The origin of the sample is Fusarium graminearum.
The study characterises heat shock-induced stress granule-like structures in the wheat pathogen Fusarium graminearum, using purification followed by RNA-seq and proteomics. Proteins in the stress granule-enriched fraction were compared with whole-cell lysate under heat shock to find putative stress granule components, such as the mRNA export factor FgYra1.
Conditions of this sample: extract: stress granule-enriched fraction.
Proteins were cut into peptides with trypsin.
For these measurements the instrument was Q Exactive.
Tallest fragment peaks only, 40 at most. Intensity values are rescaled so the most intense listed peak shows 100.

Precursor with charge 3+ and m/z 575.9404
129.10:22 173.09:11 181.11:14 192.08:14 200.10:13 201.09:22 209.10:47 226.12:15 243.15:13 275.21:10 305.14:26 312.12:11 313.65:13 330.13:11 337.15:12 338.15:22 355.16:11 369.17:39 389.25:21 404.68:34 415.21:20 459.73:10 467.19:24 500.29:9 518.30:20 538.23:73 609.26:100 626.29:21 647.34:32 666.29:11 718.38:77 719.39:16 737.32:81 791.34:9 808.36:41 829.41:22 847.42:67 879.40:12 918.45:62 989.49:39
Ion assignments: y1-H2O+ at 129.10, EA-CO internal at 173.09, a2+ at 181.11, AQ internal at 200.10, EA internal at 201.09, b2+ at 209.10, NK internal at 243.15, y2+ at 275.21, b6++ at 305.14, EEA-H2O internal at 312.12, EEA internal at 330.13, b3+ at 338.15, b7++ at 369.17, y3+ at 389.25, b8++ at 404.68, y7-H2O++ at 415.21, y8++ at 459.73, b4+ at 467.19, y4-H2O+ at 500.29, y4+ at 518.30, b5+ at 538.23, b6+ at 609.26, y5+ at 647.34, y6+ at 718.38, b7+ at 737.32, b8-NH3+ at 791.34, b8+ at 808.36, y7-H2O+ at 829.41, y7+ at 847.42, b9+ at 879.40, y8+ at 918.45, y9+ at 989.49
Call: AHEEAAQAAEAEENKK (prob. 0.99)
Elemental formula: C70H112N22O29
Monoisotopic mass: 1724.7966 Da
Mass error: +1.6 ppm
Cleavages seen: 13 of 15
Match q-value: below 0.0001
Protein match: RWD domain-containing protein (FUG_LOCUS257748, A0A2H3FTN2)
Location: 130-145
Protein's organism: Gibberella zeae